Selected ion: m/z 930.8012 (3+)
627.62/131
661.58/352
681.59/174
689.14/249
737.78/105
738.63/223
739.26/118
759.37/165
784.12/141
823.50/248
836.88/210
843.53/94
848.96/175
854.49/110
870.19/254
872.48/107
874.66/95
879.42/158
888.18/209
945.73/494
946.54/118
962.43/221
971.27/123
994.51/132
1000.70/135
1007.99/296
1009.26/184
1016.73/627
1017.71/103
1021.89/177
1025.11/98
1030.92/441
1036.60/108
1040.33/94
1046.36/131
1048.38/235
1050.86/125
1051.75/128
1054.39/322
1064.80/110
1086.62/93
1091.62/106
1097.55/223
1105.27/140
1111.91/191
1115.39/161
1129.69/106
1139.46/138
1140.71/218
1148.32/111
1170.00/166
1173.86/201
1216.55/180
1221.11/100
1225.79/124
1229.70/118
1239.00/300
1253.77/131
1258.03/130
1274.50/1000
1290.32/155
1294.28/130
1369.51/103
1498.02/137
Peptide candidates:
- AAAPEQIAADIPEVVVSLAWDESLAPK (confidence 90%)
Monoisotopic mass: 2789.4487 Da
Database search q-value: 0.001
Termini: one end was not made by the enzyme
Residues whose order the peaks leave open: A1-I7, D10-I11, P12-V14, V16-S17, W20-L24, P26-K27
Ion assignments:
b7	681.59
b14++	689.14
b15++	738.63
b9	823.50
b18++	888.18
y8	945.73
y8 13C	946.54
y9	1016.73
y9 13C	1017.71
b11	1051.75
y10	1129.69
b24++	1239.00
b25++	1274.50

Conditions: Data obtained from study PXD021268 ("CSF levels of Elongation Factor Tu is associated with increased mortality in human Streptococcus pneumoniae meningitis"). Sample species: Homo sapiens. The sample: material: cerebrospinal fluid; clinical group: pneumococcal meningitis; time: hospital admission, before antibiotics. Proteins were subjected to digestion with trypsin. The instrument in this experiment was LTQ Orbitrap; ions were fragmented by CID. The fragment scans are low resolution (about ±0.5 m/z).